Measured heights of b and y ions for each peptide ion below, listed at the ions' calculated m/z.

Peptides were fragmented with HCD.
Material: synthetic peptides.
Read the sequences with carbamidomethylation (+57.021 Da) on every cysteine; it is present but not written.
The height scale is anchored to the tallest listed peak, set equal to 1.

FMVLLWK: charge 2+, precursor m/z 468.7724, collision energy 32
147.113; I=0.16 [y1] | 279.116; I=0.45 [b2] | 333.192; I=0.87 [y2] | 378.185; I=0.08 [b3] | 446.276; I=0.40 [y3] | 491.269; I=0.02 [b4] | 559.360; I=0.41 [y4] | 658.429; I=1.00 [y5] | 789.469; I=0.36 [y6]

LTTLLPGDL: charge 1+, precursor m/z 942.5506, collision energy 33
132.102; I=0.02 [y1] | 215.139; I=0.17 [b2] | 247.129; I=0.07 [y2] | 304.150; I=0.04 [y3] | 316.187; I=0.30 [b3] | 401.203; I=1.00 [y4] | 429.271; I=0.25 [b4] | 514.287; I=0.12 [y5] | 542.355; I=0.03 [b5]

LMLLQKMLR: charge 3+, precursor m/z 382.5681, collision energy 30
245.132; I=0.38 [b2] | 338.202; I=0.09 [y5^2+] | 358.216; I=0.11 [b3] | 394.744; I=0.33 [y6^2+] | 451.286; I=0.28 [y7^2+] | 516.806; I=0.24 [y8^2+] | 547.338; I=0.54 [y4] | 675.397; I=1.00 [y5] | 788.481; I=0.74 [y6] | 901.565; I=0.10 [y7]

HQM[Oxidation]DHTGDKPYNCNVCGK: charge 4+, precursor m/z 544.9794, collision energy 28
204.134; I=0.40 [y2] | 333.127; I=0.60 [b5^2+] | 364.165; I=0.40 [y3] | 383.650; I=0.40 [b6^2+] | 463.233; I=0.20 [y4] | 528.187; I=0.20 [b4] | 533.722; I=0.40 [b9^2+] | 534.214; I=0.20 [b13^3+] | 550.577; I=0.40 [y14^3+] | 577.276; I=0.40 [y5] |
680.617; I=0.20 [y17^3+] | 706.308; I=0.80 [y12^2+] | 737.307; I=0.60 [y6] | 756.832; I=1.00 [y13^2+] | 851.350; I=0.20 [y7]

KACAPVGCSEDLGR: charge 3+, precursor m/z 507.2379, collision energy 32
175.119; I=0.07 [y1] | 232.140; I=0.18 [y2] | 264.634; I=0.19 [b5^2+] | 314.168; I=0.05 [b6^2+] | 338.667; I=0.04 [y6^2+] | 342.679; I=0.07 [b7^2+] | 345.224; I=0.45 [y3] | 360.170; I=0.06 [b3] | 418.682; I=0.06 [y7^2+] | 431.207; I=0.93 [b4] |
460.251; I=0.51 [y4] | 528.260; I=0.17 [b5] | 545.253; I=0.05 [y10^2+] | 589.294; I=0.36 [y5] | 627.328; I=0.42 [b6] | 676.326; I=1.00 [y6] | 684.350; I=0.37 [b7] | 836.357; I=0.17 [y7] | 844.380; I=0.10 [b8] | 893.378; I=0.52 [y8] |
931.412; I=0.02 [b9] | 992.447; I=0.03 [y9] | 1175.482; I=0.01 [b11]

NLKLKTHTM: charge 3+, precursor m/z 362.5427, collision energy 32
150.058; I=1.00 [y1] | 228.134; I=0.07 [b2] | 251.106; I=0.73 [y2] | 388.165; I=0.47 [y3] | 429.747; I=0.67 [y7^2+] | 486.289; I=0.27 [y8^2+] | 489.213; I=0.40 [y4] | 617.308; I=0.67 [y5] | 730.392; I=0.60 [y6] | 858.487; I=0.20 [y7]